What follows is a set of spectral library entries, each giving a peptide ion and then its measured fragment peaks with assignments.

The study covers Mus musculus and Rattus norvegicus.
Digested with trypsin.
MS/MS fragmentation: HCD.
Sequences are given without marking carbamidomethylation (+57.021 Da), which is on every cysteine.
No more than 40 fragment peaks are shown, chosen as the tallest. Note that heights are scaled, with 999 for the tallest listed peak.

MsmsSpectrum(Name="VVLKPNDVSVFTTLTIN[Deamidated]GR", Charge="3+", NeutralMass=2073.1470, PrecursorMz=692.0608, peaks={101.072: 184, 104.054: 84, 110.072: 113, 120.082: (999, "F immonium"), 129.103: 281, 136.076: 177, 171.150: (186, "a2"), 175.120: (196, "y1"), 185.165: 121, 199.145: (156, "b2"), 219.150: (475, "internal VF-CO"), 232.141: (522, "y2"), 247.145: (226, "internal VF"), 249.123: (101, "internal FT"), 277.121: 101, 302.791: 152, 347.170: (226, "y3"), 376.189: 114, 460.254: (162, "y4"), 503.282: (82, "y9-H2O(2+)"), 561.303: (322, "y5"), 652.364: 157, 674.390: (167, "y6"), 775.438: (148, "y7"), 820.476: 159, 821.471: 177, 876.481: (209, "y8"), 894.422: 93, 895.434: 114, 934.542: (207, "b9-H2O"), 952.547: (96, "b9"), 990.591: 98, 991.589: 143, 1007.517: 100, 1008.514: 163, 1023.556: (120, "y9"), 1024.543: 86, 1051.618: (103, "b10"), 1136.559: 93, 1137.557: 169})
Match probability: 99%